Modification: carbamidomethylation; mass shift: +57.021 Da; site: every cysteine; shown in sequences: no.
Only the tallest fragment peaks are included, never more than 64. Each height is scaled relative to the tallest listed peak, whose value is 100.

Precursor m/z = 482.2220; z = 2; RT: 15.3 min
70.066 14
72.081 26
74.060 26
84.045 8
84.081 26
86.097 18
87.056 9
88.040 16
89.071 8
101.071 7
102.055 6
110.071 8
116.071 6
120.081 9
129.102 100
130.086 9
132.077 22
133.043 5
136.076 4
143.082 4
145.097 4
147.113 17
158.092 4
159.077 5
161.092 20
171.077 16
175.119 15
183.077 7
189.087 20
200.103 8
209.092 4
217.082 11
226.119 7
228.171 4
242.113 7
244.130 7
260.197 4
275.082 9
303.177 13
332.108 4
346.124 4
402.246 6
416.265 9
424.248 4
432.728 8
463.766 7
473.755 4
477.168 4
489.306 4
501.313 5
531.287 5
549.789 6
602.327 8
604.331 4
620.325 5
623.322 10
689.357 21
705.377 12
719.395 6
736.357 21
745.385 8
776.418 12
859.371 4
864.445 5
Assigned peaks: 175.119 y1 +R, 303.177 y3 +GA, 416.265 y4 +L, 531.287 y5 +D, 602.327 y6 +A, 689.357 y7 +S, 275.082 b2 +NC, 158.092 y1-NH3, 87.056 a1, 86.097 immonium L/I, 88.040 immonium D, 133.043 immonium C(cam)
Candidate peptides:
- NCSADLGAR 99%
Share of listed intensity explained: 19% | Backbone bonds with an ion: 6 of 8 | Observed mass: 962.429 Da
Likely co-fragmented peptide: TSATDLQTK [z=2] - 147.113 y1, 189.087 b2, 489.306 y4, 604.331 y5, 705.377 y6, 776.418 y7

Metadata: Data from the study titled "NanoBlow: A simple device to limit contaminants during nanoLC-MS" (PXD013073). Sample source (organism): Mus musculus. The sample: material: brain tryptic digest; dose: 100 ng peptide injected. The digesting enzyme was trypsin. The instrument was Q Exactive, and the fragmentation method was HCD.